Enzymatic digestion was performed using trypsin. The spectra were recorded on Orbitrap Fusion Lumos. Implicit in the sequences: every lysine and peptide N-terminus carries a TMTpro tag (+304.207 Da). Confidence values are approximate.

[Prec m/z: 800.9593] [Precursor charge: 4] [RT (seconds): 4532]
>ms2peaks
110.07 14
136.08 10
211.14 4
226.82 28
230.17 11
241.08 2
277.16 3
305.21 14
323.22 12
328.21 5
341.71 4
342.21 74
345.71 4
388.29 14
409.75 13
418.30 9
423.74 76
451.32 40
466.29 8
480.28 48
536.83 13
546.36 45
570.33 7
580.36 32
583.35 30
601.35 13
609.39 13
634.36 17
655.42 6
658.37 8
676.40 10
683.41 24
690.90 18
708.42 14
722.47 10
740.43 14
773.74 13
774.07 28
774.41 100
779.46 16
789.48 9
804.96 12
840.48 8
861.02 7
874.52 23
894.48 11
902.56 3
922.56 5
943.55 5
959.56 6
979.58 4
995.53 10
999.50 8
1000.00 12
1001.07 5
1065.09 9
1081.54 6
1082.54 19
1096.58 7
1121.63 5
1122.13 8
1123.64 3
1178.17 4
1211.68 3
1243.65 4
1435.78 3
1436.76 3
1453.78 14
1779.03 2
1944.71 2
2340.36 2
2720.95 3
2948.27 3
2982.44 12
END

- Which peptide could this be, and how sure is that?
  LQHYLIENKPLFTTDAQEK
Chance of being right: 99%

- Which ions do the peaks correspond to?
  y_1 451.32
y_2 580.36
y_3 708.42
y_4 779.46
y_5 894.48
y_6 995.53
y_7 1096.58
y_8 1243.65
y_10 1453.78
y_11(2+) 943.55
y_13(2+) 1065.09
y_14(2+) 1121.63
y_15(2+) 1178.17
b_1 418.30
b_2 546.36
b_3 683.41
b_3(2+) 342.21
b_4(2+) 423.74
b_5 959.56
b_5(2+) 480.28
b_6(2+) 536.83
b_7(2+) 601.35
b_8(2+) 658.37
b_9(2+) 874.52
b_9(3+) 583.35
b_11(2+) 979.58
b_15(2+) 1211.68
y_3-H2O(2+) 345.71
y_10-H2O 1435.78
y_10-NH3 1436.76
a_3 655.42
int. PL 211.14
int. YL 277.16
int. ENK 676.40
int. IENK 789.48
immonium H 110.07
immonium Y 136.08
whole tag 305.21
y_14(2+)+i 1122.13

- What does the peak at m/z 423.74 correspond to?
  m/z: 423.74 | Ion: b_4(2+) | Description: the first 4 residues (LQHY), charge 2+